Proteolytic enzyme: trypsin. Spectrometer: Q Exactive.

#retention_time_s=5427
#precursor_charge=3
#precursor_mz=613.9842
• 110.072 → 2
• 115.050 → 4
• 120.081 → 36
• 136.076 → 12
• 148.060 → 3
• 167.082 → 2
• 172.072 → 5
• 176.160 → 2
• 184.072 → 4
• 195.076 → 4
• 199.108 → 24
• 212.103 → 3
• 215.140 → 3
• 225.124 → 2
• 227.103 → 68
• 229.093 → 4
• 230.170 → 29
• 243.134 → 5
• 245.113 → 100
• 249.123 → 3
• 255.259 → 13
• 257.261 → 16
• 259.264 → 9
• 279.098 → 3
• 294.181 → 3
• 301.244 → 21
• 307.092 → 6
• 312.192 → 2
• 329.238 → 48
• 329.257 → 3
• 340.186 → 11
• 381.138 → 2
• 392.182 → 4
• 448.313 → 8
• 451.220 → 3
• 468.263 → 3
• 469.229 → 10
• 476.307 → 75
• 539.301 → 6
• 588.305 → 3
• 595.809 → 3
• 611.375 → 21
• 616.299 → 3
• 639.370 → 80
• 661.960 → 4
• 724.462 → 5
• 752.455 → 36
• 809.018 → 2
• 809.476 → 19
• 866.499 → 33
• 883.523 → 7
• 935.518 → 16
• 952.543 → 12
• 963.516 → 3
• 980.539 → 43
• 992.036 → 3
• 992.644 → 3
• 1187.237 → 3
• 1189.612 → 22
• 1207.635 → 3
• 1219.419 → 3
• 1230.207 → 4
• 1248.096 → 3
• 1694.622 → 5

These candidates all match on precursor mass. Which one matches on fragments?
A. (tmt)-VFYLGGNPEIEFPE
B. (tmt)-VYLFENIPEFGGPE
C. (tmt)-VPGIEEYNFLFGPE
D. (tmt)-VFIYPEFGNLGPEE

A ((tmt)-VFYLGGNPEIEFPE). Number of matched b and y ions: 10 for A, 4 for B, 3 for C and 4 for D.

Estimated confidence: 0.99
Ions assigned: 115.050 -> int(GG), 120.081 -> F immonium, 136.076 -> Y immonium, 148.060 -> y1, 172.072 -> int(GN), 212.103 -> int(NP), 215.140 -> int(EI-28), 225.124 -> int(EI-18), 227.103 -> y2-18, 229.093 -> int(GGN), 230.170 -> cleaved tag, 243.134 -> int(EI), 245.113 -> y2, 301.244 -> a1, 329.238 -> b1, 340.186 -> int(PEI), 392.182 -> y3, 448.313 -> a2, 469.229 -> int(PEIE), 476.307 -> b2, 611.375 -> a3, 616.299 -> y5-18, 639.370 -> b3, 724.462 -> a4, 752.455 -> b4, 809.476 -> b5, 866.499 -> b6, 952.543 -> a7, 963.516 -> b7-17, 980.539 -> b7, 1189.612 -> b9-17